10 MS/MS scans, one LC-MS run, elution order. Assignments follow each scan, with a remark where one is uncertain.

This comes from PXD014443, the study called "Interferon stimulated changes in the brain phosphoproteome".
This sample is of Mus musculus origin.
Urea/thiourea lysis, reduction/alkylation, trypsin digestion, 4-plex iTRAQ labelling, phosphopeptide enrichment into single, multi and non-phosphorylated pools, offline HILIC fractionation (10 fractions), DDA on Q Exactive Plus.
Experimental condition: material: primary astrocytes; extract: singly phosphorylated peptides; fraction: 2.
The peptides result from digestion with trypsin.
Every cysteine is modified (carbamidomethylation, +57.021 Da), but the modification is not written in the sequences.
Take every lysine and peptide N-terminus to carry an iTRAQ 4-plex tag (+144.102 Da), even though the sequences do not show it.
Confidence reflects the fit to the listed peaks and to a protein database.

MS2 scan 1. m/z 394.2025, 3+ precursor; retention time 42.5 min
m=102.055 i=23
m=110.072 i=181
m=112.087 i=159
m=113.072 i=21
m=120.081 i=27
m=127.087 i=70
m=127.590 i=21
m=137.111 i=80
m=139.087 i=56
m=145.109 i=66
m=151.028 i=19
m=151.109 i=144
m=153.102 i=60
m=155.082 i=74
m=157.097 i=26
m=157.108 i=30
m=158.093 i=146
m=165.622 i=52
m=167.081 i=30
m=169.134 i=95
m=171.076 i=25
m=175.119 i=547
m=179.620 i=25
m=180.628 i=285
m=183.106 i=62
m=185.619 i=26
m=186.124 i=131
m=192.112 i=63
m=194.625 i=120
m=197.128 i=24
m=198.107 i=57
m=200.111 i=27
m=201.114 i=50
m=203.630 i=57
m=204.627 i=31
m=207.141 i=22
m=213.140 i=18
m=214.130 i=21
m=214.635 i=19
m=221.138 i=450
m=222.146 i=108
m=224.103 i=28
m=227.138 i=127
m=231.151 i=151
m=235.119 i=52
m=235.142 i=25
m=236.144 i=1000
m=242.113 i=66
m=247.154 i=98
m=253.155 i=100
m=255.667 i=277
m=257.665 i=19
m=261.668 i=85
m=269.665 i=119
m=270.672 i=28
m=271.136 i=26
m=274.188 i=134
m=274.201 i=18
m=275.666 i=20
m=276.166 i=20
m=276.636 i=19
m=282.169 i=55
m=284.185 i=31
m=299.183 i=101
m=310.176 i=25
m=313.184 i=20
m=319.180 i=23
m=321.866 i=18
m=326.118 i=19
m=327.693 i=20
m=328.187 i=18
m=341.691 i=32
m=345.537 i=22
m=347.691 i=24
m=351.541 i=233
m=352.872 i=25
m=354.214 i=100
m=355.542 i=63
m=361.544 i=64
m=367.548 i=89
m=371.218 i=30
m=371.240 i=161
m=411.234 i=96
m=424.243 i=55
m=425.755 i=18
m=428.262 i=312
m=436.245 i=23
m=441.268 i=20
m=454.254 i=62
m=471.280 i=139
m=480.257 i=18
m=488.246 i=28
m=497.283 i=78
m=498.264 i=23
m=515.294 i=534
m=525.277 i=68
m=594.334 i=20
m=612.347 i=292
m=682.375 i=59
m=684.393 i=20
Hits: {"RST[Phospho]PSGPVR": "high, 90%", "RS[Phospho]TPSGPVR": "very low, 5%"}
Error: -2.2 ppm | Matched intensity: 53% | Bonds covered: 8 of 8
What each peak is for the leading candidate: 112.087 imm(R-NH3), 127.087 int(GP-CO), 145.109 cleaved tag, 151.109 b1++, 155.082 int(GP), 157.108 y1-H2O, 158.093 y1-NH3, 169.134 int(PV-CO), 175.119 y1, 185.619 b2-H2O++, 186.124 y3++, 194.625 b2++, 197.128 int(PV), 214.635 y4++, 224.103 int(PSG-H2O), 236.144 b3-H3PO4++, 242.113 int(PSG), 274.188 y2, 328.187 b5-H3PO4++, 354.214 y3-NH3, 361.544 precursor-H3PO4+++, 371.218 b2-NH3, 371.240 y3, 411.234 y4-NH3, 428.262 y4, 471.280 b3-H3PO4, 497.283 y5-H2O, 498.264 y5-NH3, 515.294 y5, 594.334 y6-H2O, 612.347 y6

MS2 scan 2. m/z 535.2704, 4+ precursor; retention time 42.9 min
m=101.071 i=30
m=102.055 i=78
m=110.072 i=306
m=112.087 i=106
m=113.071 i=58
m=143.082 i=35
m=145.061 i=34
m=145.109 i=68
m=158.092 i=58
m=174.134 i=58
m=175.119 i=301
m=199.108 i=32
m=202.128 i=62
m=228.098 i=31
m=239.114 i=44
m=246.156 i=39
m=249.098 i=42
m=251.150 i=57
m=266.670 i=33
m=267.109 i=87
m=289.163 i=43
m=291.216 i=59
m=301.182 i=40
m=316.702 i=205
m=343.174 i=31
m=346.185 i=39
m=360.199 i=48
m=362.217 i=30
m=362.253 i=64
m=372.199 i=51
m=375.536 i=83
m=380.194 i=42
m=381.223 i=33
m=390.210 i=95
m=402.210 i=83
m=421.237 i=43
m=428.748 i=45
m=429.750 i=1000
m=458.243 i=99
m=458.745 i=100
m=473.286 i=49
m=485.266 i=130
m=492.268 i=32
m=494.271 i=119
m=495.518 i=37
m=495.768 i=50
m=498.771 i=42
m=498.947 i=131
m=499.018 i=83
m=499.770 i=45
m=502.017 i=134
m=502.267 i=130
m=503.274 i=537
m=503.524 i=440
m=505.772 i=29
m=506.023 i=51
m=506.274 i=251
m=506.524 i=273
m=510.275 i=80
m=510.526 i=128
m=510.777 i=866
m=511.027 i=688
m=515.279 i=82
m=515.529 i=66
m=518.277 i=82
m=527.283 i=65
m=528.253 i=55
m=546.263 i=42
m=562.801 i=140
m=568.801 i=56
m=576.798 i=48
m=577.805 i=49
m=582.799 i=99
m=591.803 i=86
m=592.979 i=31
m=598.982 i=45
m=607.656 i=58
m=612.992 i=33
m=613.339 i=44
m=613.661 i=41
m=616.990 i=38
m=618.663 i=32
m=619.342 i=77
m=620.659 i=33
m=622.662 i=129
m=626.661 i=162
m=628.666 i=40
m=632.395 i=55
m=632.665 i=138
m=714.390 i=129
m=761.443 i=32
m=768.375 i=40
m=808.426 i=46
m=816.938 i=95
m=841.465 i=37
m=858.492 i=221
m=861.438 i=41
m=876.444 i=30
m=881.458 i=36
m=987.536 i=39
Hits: {"GSTSS[Phospho]TRLHEPEKNAR": "low, 50%", "GSTS[Phospho]STRLHEPEKNAR": "very low, 35%", "GSTSST[Phospho]RLHEPEKNAR": "very low, 10%"}
What each peak is for the leading candidate: 102.055 imm(E), 110.072 imm(H), 112.087 imm(R-NH3), 145.109 cleaved tag, 158.092 y1-NH3, 174.134 a1, 175.119 y1, 202.128 b1, 239.114 int(HE-CO), 246.156 y2, 249.098 int(HE-H2O), 251.150 int(LH), 267.109 int(HE), 289.163 b2, 316.702 y4++, 343.174 y3-NH3, 360.199 y3, 362.217 a3, 372.199 b3-H2O, 375.536 y8+++, 380.194 int(LHE), 381.223 y5++, 390.210 b3, 402.210 b7-H3PO4++, 421.237 y6-NH3++, 429.750 y6++, 485.266 y7-H2O++, 494.271 y7++, 498.947 y11+++, 510.777 precursor-H3PO4++++, 511.027 precursor-H3PO4++++ iso1, 527.283 b9-H3PO4++, 546.263 b5-H3PO4, 562.801 y8++, 591.803 b10-H3PO4++, 613.339 int(PEKN), 619.342 y9++, 632.395 y4, 761.443 y5, 841.465 y6-NH3, 858.492 y6, 987.536 y7

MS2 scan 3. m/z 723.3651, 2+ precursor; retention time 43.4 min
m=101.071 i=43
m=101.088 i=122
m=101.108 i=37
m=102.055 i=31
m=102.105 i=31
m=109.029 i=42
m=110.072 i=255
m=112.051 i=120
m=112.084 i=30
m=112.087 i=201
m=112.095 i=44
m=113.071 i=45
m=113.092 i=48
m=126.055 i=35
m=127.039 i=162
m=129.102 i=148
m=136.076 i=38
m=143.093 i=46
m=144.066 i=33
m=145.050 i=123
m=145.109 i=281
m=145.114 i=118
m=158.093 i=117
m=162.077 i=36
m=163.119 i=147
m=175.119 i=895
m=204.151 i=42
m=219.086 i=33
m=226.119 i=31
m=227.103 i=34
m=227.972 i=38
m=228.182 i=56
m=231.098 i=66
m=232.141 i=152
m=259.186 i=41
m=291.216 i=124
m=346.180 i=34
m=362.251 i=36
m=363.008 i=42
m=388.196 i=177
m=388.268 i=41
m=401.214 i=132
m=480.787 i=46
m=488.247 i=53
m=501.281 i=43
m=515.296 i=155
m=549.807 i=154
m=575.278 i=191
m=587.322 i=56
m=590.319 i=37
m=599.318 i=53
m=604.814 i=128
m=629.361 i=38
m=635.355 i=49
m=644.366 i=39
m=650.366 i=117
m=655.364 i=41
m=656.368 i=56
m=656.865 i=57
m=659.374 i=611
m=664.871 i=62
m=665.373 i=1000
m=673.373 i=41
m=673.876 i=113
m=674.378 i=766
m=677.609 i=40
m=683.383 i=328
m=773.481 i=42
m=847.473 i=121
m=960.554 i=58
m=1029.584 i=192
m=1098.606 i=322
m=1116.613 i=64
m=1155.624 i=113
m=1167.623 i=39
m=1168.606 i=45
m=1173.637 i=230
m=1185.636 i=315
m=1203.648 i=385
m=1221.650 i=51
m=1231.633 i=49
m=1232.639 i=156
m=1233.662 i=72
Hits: {"SSS[Phospho]LKSSPER": "high, 95%"}
Error: -0.7 ppm | Matched intensity: 37% | Bonds covered: 7 of 9 | Protein's organism: Mus musculus
What each peak is: 102.055 imm(E), 112.087 imm(R-NH3), 145.109 cleaved tag, 158.093 y1-NH3, 175.119 y1, 232.141 b1, 388.196 b3-H3PO4, 401.214 y3, 480.787 y7++, 488.247 y4, 501.281 b4-H3PO4, 515.296 y8-H3PO4++, 575.278 y5, 587.322 b9-H3PO4++, 674.378 precursor-H3PO4++, 773.481 b5-H3PO4, 847.473 y6, 960.554 y7, 1029.584 y8-H3PO4, 1116.613 y9-H3PO4, 1173.637 b9-H3PO4

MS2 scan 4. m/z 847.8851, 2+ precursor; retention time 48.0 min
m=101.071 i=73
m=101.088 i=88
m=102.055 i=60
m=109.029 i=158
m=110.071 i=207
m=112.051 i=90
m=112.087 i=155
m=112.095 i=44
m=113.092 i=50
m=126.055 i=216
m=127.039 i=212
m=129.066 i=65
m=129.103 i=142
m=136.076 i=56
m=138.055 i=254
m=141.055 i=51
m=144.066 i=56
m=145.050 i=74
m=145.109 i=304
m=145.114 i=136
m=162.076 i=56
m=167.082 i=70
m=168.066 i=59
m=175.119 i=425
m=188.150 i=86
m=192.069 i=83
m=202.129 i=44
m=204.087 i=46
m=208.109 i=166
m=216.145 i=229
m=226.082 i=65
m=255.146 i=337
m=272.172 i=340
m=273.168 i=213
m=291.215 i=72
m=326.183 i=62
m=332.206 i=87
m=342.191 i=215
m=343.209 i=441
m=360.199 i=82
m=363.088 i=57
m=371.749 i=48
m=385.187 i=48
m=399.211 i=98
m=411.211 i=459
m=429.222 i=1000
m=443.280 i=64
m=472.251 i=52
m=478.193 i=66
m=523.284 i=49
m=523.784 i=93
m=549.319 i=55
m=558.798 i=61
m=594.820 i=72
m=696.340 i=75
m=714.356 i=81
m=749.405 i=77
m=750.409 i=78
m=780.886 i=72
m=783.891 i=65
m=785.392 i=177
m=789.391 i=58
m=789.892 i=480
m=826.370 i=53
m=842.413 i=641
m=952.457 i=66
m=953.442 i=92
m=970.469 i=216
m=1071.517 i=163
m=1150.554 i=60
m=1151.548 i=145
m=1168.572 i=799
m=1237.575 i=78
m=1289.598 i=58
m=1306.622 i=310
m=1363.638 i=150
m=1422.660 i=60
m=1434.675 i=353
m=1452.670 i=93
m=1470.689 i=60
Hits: {"AGSS[Phospho]PTQGAQNEAPR": "high, 95%"}
Error: +0.8 ppm | Matched intensity: 55% | Bonds covered: 13 of 14 | Protein's organism: Mus musculus
What each peak is: 101.071 imm(Q), 102.055 imm(E), 112.087 imm(R-NH3), 129.066 int(GA), 145.109 cleaved tag, 175.119 y1, 188.150 a1, 216.145 b1, 255.146 y2-NH3, 272.172 y2, 273.168 b2, 326.183 y3-NH3, 332.206 a3, 342.191 b3-H2O, 343.209 y3, 360.199 b3, 429.222 b4-H3PO4, 472.251 y4, 696.340 y6-H2O, 714.356 y6, 785.392 y7, 842.413 y8, 952.457 y9-H2O, 953.442 y9-NH3, 970.469 y9, 1071.517 y10, 1150.554 y11-H2O, 1151.548 y11-NH3, 1168.572 y11, 1422.660 b14-H3PO4

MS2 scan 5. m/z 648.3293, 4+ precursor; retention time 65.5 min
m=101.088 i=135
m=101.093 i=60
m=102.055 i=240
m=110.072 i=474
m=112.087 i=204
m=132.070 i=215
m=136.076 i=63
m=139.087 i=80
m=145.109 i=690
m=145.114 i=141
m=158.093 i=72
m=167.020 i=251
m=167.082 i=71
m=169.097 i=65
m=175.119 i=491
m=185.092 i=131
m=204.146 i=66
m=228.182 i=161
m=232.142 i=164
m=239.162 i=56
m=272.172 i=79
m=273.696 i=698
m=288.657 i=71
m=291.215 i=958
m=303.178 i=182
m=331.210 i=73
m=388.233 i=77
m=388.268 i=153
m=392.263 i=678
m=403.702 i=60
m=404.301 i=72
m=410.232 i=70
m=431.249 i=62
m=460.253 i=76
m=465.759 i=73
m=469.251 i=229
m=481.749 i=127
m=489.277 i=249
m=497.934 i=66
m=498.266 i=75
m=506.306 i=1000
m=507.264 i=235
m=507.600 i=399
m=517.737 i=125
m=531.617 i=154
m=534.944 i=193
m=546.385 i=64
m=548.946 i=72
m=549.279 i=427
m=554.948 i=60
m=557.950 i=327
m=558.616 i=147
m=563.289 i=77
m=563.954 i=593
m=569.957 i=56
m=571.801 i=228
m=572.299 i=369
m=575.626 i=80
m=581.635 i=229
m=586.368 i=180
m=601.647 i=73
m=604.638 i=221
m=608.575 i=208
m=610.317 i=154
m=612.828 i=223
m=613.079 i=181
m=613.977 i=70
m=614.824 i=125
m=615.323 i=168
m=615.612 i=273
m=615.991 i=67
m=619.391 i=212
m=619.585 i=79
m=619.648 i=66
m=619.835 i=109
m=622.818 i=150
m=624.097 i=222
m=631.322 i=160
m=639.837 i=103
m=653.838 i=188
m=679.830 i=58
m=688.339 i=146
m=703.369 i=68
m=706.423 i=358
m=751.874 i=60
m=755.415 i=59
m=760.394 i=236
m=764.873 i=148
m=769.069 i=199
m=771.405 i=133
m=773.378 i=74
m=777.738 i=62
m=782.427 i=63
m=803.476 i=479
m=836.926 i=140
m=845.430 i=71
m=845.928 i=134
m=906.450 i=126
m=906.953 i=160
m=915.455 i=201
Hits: {"MSGREEAEKVNTS[Phospho]PSINTK": "high, 85%", "MSGREEAEKVNT[Phospho]SPSINTK": "very low, 15%"}
Error: +1.8 ppm | Matched intensity: 36% | Bonds covered: 11 of 18 | Protein's organism: Mus musculus
What each peak is for the leading candidate: 102.055 imm(E), 112.087 imm(R-NH3), 145.109 cleaved tag, 288.657 b4++, 291.215 y1, 392.263 y2, 469.251 b10+++, 489.277 y3-NH3, 506.306 y3, 507.264 b11+++, 507.600 b11+++ iso1, 517.737 b8++, 619.391 y4, 653.838 b9++, 703.369 b10++, 706.423 y5, 751.874 b11-NH3++, 760.394 b11++, 803.476 y6, 845.430 b13-H3PO4++, 845.928 b13-H3PO4++ iso1

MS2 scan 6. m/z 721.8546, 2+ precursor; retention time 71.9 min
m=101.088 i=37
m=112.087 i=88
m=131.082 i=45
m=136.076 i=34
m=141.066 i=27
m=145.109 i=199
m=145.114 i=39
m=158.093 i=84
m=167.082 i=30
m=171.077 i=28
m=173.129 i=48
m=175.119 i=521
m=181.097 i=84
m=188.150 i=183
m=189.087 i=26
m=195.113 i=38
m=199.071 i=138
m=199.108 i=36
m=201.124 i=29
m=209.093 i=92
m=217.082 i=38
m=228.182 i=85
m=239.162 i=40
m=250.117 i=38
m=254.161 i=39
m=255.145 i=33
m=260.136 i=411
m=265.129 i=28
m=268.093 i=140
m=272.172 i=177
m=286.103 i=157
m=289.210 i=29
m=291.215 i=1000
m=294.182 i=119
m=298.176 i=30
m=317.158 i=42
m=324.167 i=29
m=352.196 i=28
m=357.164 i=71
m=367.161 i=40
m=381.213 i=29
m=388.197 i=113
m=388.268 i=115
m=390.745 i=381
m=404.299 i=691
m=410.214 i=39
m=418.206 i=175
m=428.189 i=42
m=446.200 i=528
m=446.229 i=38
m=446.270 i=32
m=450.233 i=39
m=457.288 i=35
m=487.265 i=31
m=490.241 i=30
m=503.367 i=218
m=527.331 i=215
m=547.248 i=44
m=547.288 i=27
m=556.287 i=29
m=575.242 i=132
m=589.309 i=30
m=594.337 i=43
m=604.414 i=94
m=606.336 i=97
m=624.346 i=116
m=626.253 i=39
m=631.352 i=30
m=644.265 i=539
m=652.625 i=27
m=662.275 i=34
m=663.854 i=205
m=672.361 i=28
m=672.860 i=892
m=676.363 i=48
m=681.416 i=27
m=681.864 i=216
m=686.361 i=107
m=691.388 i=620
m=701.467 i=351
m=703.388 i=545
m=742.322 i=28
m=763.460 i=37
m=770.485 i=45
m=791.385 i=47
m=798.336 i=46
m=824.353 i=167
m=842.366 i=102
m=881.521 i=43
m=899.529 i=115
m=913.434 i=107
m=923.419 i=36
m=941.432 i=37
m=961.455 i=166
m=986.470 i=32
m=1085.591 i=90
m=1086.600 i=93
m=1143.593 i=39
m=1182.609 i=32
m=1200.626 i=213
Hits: {"DGEES[Phospho]PTVLK": "very high, 99%"}
Error: +0.1 ppm | Matched intensity: 47% | Bonds covered: 9 of 9 | Protein's organism: Mus musculus
What each peak is: 145.109 cleaved tag, 173.129 int(TV-CO), 181.097 int(PT-H2O), 199.108 int(PT), 201.124 int(TV), 260.136 b1, 291.215 y1, 298.176 int(PTV), 317.158 b2, 404.299 y2, 418.206 a3, 428.189 b3-H2O, 446.200 b3, 503.367 y3, 547.248 a4, 575.242 b4, 604.414 y4, 644.265 b5-H3PO4, 672.860 precursor-H3PO4++, 701.467 y5, 770.485 y6-H3PO4, 842.366 b7-H3PO4, 899.529 y7-H3PO4, 941.432 b8-H3PO4, 1085.591 y9-H3PO4, 1086.600 y9-H3PO4 iso1

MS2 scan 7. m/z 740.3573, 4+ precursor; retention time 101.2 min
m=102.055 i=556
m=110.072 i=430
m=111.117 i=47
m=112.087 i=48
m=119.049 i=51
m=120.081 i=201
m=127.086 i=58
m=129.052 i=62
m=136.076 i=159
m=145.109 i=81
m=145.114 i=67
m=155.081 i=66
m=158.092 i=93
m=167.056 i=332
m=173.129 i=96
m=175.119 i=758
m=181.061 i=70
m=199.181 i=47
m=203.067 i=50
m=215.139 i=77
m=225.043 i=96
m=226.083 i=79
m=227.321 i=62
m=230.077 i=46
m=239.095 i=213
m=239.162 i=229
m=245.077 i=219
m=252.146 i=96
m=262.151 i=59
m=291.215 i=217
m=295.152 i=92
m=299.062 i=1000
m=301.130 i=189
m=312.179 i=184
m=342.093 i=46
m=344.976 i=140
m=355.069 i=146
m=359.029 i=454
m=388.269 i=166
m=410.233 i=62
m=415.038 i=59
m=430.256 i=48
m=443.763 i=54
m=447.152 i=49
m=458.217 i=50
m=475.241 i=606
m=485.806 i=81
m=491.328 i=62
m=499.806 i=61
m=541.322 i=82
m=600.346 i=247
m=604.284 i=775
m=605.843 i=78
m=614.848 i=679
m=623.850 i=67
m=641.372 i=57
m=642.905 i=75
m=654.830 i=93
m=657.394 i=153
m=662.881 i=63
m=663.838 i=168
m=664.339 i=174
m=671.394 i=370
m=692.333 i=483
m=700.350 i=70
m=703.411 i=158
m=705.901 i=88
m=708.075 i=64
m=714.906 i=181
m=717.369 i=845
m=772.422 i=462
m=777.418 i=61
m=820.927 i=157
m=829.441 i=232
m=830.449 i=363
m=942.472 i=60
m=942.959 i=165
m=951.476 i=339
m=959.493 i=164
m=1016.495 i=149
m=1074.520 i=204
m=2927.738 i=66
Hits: {"ERKNS[Phospho]ITEISDNEDELLEYHR": "high, 90%", "ERKNSIT[Phospho]EISDNEDELLEYHR": "very low, 5%"}
Error: -0.4 ppm | Matched intensity: 58% | Bonds covered: 10 of 20 | Protein's organism: Mus musculus
What each peak is for the leading candidate: 102.055 imm(E), 110.072 imm(H), 112.087 imm(R-NH3), 136.076 imm(Y), 145.109 cleaved tag, 158.092 y1-NH3, 175.119 y1, 203.067 int(SD), 215.139 int(IT), 230.077 int(DN), 245.077 int(ED), 295.152 y2-NH3, 301.130 int(YH), 312.179 y2, 430.256 b2, 458.217 y3-NH3, 475.241 y3, 499.806 b6-H3PO4++, 604.284 y4, 614.848 b8-H3PO4++, 654.830 b8-H2O++, 663.838 b8++, 664.339 b8++ iso1, 671.394 b9-H3PO4++, 700.350 y5-NH3, 714.906 b10-H3PO4++, 717.369 y5, 772.422 b11-H3PO4++, 829.441 b12-H3PO4++, 830.449 y6, 942.472 y7-NH3, 942.959 b13++, 951.476 b14-H3PO4++, 959.493 y7, 1074.520 y8

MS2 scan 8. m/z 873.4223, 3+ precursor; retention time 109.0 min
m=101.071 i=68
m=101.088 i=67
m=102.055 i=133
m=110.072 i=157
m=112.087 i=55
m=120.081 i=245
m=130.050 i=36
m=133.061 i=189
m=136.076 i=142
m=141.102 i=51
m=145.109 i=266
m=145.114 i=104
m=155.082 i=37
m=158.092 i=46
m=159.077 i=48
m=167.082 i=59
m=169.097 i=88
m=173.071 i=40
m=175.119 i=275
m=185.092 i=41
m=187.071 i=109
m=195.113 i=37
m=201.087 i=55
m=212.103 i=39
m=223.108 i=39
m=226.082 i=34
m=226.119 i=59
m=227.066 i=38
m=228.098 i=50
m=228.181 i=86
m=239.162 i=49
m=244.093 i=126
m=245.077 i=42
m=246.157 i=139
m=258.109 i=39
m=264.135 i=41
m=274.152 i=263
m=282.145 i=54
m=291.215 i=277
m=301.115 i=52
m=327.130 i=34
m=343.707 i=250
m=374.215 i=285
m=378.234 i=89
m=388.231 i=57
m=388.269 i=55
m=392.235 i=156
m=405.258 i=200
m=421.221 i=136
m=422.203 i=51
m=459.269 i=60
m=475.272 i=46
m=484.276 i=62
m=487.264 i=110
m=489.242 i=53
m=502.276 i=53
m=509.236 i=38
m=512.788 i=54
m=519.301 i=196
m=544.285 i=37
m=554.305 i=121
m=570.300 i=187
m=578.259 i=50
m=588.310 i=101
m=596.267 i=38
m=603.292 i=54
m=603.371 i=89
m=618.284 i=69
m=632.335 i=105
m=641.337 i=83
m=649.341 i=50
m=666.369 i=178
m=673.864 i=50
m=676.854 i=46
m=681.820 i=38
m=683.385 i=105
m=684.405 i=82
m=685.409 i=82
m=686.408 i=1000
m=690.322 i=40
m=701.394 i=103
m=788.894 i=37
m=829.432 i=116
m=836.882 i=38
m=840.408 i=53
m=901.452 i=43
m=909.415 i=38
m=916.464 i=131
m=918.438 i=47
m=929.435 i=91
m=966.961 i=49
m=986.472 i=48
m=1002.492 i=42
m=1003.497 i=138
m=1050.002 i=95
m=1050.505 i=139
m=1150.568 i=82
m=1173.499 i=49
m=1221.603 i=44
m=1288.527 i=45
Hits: {"KGET[Phospho]PPSGTSSAFSSYFNNK": "very high, 99%"}
Error: +0.9 ppm | Matched intensity: 42% | Bonds covered: 10 of 19 | Protein's organism: Mus musculus
What each peak is: 102.055 imm(E), 120.081 imm(F), 136.076 imm(Y), 145.109 cleaved tag, 264.135 int(PPS-H2O), 282.145 int(PPS), 291.215 y1, 343.707 b4-H3PO4++, 388.231 y2-NH3, 392.235 b5-H3PO4++, 405.258 y2, 484.276 b7-H3PO4++, 502.276 y3-NH3, 512.788 b8-H3PO4++, 519.301 y3, 603.292 b9-H2O++, 603.371 b3, 649.341 y4-NH3, 666.369 y4, 686.408 b4-H3PO4, 690.322 b11-H2O++, 829.432 y5, 916.464 y6, 986.472 y7-NH3, 1003.497 y7, 1150.568 y8, 1221.603 y9

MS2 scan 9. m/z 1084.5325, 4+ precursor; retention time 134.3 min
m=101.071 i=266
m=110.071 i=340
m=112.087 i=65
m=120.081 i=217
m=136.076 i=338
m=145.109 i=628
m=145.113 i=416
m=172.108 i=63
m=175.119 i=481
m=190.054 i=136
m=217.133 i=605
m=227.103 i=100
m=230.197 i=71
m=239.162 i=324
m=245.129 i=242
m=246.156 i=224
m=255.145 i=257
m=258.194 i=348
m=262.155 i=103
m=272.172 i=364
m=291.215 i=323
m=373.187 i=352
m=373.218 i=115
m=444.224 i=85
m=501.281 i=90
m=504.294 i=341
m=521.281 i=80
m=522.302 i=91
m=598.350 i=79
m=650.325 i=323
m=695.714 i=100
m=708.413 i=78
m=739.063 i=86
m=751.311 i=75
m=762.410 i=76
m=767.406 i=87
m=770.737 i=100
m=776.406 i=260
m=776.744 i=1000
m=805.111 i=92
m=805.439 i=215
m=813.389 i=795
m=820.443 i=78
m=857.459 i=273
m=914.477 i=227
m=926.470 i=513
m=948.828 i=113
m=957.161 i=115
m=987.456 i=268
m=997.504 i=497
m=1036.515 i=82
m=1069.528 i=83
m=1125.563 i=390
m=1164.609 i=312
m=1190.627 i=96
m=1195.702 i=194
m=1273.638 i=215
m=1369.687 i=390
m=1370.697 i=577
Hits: {"IYTLSSNKPQRPGFS[Phospho]HENIQGGGEPFQALYNYTPR": "moderate, 65%", "IYTLS[Phospho]SNKPQRPGFSHENIQGGGEPFQALYNYTPR": "very low, 10%", "IYT[Phospho]LSSNKPQRPGFSHENIQGGGEPFQALYNYTPR": "very low, 5%"}
Protein's organism: Mus musculus
What each peak is for the leading candidate: 101.071 imm(Q), 110.071 imm(H), 112.087 imm(R-NH3), 120.081 imm(F), 136.076 imm(Y), 145.109 cleaved tag, 175.119 y1, 217.133 int(PF-CO), 227.103 int(EP), 230.197 a1, 245.129 int(PF), 255.145 y2-NH3, 258.194 b1, 272.172 y2, 373.187 int(PFQ), 373.218 y3, 444.224 int(PFQA), 504.294 b3-H2O, 522.302 b3, 598.350 b8++, 650.325 y5, 813.389 y6, 926.470 y7, 997.504 y8, 1125.563 y9, 1195.702 b8, 1369.687 y11, 1370.697 y11 iso1

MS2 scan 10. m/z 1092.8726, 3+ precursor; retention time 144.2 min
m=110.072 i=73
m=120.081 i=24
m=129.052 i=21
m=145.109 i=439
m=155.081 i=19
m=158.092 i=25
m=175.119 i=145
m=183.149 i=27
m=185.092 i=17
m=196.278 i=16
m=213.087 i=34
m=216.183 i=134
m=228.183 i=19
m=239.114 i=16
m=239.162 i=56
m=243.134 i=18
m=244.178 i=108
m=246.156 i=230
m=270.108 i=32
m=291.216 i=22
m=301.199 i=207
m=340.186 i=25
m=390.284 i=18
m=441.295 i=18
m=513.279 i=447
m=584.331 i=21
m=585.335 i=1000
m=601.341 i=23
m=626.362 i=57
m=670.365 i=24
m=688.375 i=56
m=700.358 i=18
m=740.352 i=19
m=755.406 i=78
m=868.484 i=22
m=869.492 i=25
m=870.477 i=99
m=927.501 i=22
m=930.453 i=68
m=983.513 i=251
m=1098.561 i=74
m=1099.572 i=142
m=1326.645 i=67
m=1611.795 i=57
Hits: {"VGPDLELDPKSSGSLS[Phospho]PGLETEDPLEAR": "low, 60%", "VGPDLELDPKSSGS[Phospho]LSPGLETEDPLEAR": "very low, 10%", "VGPDLELDPKSS[Phospho]GSLSPGLETEDPLEAR": "very low, 10%", "VGPDLELDPKS[Phospho]SGSLSPGLETEDPLEAR": "very low, 10%"}
Protein's organism: Mus musculus
What each peak is for the leading candidate: 145.109 cleaved tag, 155.081 int(GP), 158.092 y1-NH3, 175.119 y1, 185.092 int(PD-CO), 213.087 int(PD), 216.183 a1, 243.134 int(LE), 244.178 b1, 246.156 y2, 270.108 int(GPD), 301.199 b2, 340.186 int(PLE), 513.279 b4, 585.335 y5, 601.341 int(PKSSG), 626.362 b5, 688.375 int(PKSSGS), 700.358 y6, 755.406 b6, 868.484 b7, 930.453 y8, 983.513 b8, 1098.561 y20-H3PO4++, 1326.645 y12